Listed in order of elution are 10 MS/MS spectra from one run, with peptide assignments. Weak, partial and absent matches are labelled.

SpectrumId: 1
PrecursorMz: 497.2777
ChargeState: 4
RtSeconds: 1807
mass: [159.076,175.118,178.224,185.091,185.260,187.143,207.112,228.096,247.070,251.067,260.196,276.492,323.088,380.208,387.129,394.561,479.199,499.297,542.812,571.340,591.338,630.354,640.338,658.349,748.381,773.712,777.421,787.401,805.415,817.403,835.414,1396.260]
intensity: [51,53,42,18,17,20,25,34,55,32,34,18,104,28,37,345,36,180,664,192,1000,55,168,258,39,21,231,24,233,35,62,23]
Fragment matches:
m/z 591.338: y12^2
m/z 542.812: y11^2
m/z 394.561: y12^3
m/z 658.349: b6
m/z 805.415: b7
m/z 777.421: a7
m/z 499.297: y10^2
m/z 640.338: b6-H2O
m/z 630.354: a6
m/z 175.118: y1
m/z 787.401: b7-H2O
m/z 185.091: internal PS
Top candidate: ARTLESFPSGSPAIRGAIR (probable, 90%)
Molecular formula: C86H144N28O26

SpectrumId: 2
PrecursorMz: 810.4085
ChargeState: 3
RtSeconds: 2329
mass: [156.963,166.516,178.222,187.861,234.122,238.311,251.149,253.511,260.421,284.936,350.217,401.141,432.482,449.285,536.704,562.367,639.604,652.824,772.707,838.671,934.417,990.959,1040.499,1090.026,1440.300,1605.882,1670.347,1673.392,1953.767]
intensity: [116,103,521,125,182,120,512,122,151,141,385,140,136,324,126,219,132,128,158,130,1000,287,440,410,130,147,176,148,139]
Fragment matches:
m/z 934.417: y19^2
m/z 251.149: b2
m/z 1040.499: y21^2
m/z 1090.026: y22^2
m/z 350.217: b3
m/z 449.285: b4
m/z 990.959: y20^2
m/z 562.367: b5
m/z 772.707: y23^3
Top candidate: LHVVLPGSPNRGMFGGDGAYGEAK (uncertain, 60%); else anything else (uncertain, 40%)

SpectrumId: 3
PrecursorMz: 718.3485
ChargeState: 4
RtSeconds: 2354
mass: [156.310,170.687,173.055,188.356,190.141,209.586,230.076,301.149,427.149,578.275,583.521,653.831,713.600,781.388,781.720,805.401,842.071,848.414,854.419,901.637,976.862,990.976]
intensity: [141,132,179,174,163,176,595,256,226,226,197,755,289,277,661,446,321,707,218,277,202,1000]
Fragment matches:
m/z 990.976: y19^2
m/z 653.831: y12^2
m/z 781.720: y22^3 iso1
m/z 230.076: b3
m/z 781.388: y22^3
m/z 578.275: y6
m/z 854.419: y16^2
m/z 173.055: b2
Top candidate: DGGVEATFISADGTKDPEFVKQAGESSK (probable, 90%)
Molecular formula: C123H192N32O47

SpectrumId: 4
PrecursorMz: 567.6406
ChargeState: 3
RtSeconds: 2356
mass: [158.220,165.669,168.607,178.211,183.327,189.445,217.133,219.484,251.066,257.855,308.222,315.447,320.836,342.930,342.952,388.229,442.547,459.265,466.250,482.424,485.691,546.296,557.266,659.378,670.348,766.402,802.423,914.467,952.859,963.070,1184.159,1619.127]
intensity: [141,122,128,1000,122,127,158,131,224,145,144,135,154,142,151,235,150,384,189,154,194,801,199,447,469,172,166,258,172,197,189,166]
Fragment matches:
m/z 546.296: y6
m/z 670.348: b6
m/z 659.378: y7
m/z 459.265: y5
m/z 914.467: b8
m/z 388.229: y4
m/z 557.266: b5
Top candidate: AVDRDIPFQISAAAAR (probable, 90%)
Molecular formula: C74H121N23O23
Protein: Integral membrane protein MviN, putative (MSMEG_6929, A0R7I5)
Position in protein: 934-949

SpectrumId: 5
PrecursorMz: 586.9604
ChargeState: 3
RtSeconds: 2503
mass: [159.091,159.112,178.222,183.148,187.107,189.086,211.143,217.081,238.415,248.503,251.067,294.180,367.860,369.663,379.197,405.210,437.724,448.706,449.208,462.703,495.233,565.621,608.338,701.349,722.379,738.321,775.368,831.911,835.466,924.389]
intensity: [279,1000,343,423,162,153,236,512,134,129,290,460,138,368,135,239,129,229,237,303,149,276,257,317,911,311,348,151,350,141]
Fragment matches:
m/z 835.466: y7
m/z 738.321: b7
m/z 924.389: b9
Top candidate: TYLSGSEADYQAAVRK (uncertain, 60%); else anything else (uncertain, 40%)

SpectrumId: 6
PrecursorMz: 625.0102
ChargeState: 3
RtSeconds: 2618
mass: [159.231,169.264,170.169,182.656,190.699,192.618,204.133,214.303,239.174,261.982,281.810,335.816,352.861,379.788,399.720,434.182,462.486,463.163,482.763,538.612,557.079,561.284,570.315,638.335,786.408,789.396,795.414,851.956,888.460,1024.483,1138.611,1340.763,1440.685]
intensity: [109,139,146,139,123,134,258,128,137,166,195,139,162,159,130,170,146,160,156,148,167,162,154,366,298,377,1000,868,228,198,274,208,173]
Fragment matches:
m/z 795.414: y14^2
m/z 851.956: y15^2
m/z 789.396: y7
m/z 638.335: y11^2
m/z 786.408: y14-H2O^2
m/z 1138.611: y10
m/z 204.133: y2
m/z 888.460: y8
m/z 561.284: y5
Top candidate: GLINTVHHLVEVEEVGK (secure, 99%)
Molecular formula: C83H137N23O26
Protein: Large ribosomal subunit protein uL30 (rpmD, A0QSG7)
Position in protein: 45-61

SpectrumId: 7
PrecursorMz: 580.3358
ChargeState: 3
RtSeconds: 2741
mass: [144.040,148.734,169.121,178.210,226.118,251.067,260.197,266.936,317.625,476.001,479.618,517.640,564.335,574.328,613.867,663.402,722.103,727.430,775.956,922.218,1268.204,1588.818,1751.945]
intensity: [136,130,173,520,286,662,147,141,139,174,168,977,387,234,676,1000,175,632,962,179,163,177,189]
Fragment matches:
m/z 663.402: y13^2
m/z 517.640: y15^3
m/z 775.956: y15^2
m/z 613.867: y12^2
m/z 727.430: y14^2
m/z 564.335: y11^2
m/z 226.118: internal PQ
m/z 574.328: precursor-H2O^3
Top candidate: STPQVVSLANRVIAGAR (probable, 90%)
Molecular formula: C74H131N25O23

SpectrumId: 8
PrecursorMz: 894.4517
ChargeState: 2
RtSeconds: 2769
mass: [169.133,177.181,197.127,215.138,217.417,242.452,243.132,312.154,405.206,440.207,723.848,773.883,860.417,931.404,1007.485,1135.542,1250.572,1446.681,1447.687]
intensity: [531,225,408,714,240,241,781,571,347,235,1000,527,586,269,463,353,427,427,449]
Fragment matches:
m/z 723.848: y12^2
m/z 243.132: b2
m/z 215.138: a2
m/z 860.417: y7
m/z 312.154: internal PVD
m/z 169.133: internal VP-CO
m/z 1007.485: y8
m/z 1447.687: y12 iso1
m/z 1250.572: y10
m/z 1446.681: y12
m/z 197.127: internal VP
m/z 1135.542: y9
m/z 405.206: y3
Top candidate: EIVPVDQFNNLNTER (secure, 99%)
Molecular formula: C77H122N22O27
Protein: Conserved integral membrane protein (MSMEI_5546, I7GEN2)
Position in protein: 119-133

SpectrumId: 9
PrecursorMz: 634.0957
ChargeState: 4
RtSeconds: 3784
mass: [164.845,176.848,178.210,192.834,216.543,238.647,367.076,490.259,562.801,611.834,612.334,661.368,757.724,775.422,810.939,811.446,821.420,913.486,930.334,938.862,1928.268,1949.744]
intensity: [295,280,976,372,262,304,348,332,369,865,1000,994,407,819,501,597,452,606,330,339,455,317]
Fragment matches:
m/z 612.334: b12^2 iso1
m/z 661.368: b13^2
m/z 611.834: b12^2
m/z 775.422: b15^2
m/z 913.486: y8
m/z 811.446: b16^2 iso1
m/z 810.939: b16^2
Top candidate: QARRDASGPLAVVLDAPDVLWAGR (uncertain, 60%); else anything else (uncertain, 40%)

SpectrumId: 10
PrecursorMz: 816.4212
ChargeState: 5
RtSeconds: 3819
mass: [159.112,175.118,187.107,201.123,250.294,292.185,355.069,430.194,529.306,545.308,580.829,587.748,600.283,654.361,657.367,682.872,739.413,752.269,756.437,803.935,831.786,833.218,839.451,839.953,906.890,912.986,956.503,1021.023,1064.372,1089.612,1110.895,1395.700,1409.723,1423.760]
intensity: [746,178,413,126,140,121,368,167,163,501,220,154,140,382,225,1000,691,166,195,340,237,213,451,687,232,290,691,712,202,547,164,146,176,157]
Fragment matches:
m/z 682.872: y13^2
m/z 159.112: a2
m/z 1021.023: y19^2
m/z 956.503: y18^2
m/z 739.413: y14^2
m/z 839.953: y16^2 iso1
m/z 1089.612: y10
m/z 545.308: y10^2
m/z 839.451: y16^2
m/z 187.107: b2
m/z 654.361: y12^2
m/z 803.935: y15^2
m/z 912.986: y17^2
m/z 657.367: y6
m/z 580.829: y11^2
m/z 756.437: y7
m/z 175.118: y1
m/z 430.194: internal VTDN
m/z 529.306: y4
m/z 201.123: internal SL
Top candidate: SVYSSLISASEKGVTVTDNVESFAELGFAPHVVGAPEKR (probable, 90%)
Molecular formula: C181H285N47O60

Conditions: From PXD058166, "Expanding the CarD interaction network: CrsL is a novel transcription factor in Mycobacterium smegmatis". The sample under study is from Mycolicibacterium smegmatis. The sample: material: cells; genotype: wild type (untagged); time: exponential phase (6 h); medium: Middlebrook 7H9 with 0.2% glycerol and 0.05% Tween 80; extract: anti-FLAG immunoprecipitation eluate. Protein cleavage by trypsin. Instrument: Orbitrap Fusion Lumos; fragmentation: HCD.